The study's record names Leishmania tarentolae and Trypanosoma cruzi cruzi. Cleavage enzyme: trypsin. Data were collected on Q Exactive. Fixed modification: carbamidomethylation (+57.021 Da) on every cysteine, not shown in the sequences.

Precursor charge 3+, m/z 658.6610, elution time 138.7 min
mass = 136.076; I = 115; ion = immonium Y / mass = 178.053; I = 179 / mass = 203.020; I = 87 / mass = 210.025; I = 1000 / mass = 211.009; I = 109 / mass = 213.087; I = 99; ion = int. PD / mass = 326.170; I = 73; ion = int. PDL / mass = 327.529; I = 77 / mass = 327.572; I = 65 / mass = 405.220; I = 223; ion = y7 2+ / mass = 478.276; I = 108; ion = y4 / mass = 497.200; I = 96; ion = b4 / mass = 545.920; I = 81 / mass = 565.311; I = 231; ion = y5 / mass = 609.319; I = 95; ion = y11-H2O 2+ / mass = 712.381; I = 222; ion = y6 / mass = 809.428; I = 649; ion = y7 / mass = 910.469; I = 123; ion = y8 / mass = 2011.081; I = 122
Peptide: YGEFIEPDLTPFSGVFR
P(correct): 0.90
Alternatives: none in contention
Elemental formula: C94H132N20O27
Theoretical neutral mass: 1972.9571 Da
Bonds covered: 6 of 16
Precursor neutral mass: 1972.961 Da
Residues whose order the peaks leave open: Y1-F4, I5-L9, G14-R17